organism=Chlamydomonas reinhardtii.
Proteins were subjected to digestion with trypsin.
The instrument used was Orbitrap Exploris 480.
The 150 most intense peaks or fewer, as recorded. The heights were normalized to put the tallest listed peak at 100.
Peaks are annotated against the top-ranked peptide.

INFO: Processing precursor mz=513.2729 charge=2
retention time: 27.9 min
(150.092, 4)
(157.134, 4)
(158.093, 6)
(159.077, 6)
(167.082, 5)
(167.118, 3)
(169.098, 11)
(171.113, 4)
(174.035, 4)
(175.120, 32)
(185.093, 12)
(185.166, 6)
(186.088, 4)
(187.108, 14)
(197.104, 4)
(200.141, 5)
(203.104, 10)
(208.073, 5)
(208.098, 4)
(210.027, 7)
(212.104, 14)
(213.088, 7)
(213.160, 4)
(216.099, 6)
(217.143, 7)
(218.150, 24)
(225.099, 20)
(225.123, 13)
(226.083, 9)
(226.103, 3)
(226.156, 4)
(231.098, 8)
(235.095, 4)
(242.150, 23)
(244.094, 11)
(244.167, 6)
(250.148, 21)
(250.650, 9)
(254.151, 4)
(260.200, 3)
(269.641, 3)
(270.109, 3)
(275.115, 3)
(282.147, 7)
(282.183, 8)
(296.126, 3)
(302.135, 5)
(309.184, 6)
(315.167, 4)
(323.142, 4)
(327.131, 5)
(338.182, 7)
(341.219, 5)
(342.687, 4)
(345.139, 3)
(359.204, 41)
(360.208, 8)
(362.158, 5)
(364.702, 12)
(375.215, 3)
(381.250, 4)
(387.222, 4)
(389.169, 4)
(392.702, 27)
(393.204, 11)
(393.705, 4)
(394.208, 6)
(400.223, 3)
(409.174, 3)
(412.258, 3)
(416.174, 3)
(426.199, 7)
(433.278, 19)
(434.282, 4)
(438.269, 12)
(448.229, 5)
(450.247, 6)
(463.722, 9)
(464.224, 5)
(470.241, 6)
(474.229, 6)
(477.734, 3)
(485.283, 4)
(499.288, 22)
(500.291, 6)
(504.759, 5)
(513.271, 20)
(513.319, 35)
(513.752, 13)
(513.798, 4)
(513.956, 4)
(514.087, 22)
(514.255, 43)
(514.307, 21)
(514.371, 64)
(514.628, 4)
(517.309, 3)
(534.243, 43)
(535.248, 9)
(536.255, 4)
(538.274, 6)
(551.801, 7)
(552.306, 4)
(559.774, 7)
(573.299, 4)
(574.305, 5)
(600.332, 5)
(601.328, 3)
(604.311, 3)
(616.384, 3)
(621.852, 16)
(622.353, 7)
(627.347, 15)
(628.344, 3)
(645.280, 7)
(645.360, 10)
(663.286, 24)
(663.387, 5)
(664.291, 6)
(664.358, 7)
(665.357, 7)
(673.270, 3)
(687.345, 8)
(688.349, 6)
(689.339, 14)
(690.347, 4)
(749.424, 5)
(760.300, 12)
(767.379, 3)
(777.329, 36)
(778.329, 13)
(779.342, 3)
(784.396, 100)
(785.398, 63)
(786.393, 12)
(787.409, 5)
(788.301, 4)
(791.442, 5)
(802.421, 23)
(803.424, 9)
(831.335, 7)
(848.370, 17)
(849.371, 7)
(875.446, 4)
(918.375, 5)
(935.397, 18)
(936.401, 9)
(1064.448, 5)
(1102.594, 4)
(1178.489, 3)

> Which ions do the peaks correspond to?
175.120 [y1 +R] | 359.204 [y3 +PS] | 474.229 [y4 +D] | 573.299 [y5 +V] | 687.345 [y6 +N] | 784.396 [y7 +P] | 392.702 [y7^2] | 242.150 [b2 +LQ] | 158.093 [y1-NH3] | 225.123 [b2-NH3] | 504.759 [precursor-NH3^2] | 513.271 [precursor^2] | 426.199 [internal-PNVD] | 360.208 [y3 M+1] | 393.204 [y7^2 M+1] | 393.705 [y7^2 M+2] | 688.349 [y6 M+1] | 785.398 [y7 M+1]

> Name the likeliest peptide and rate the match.
LQPNVDPSR (0.99)

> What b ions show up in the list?
b2.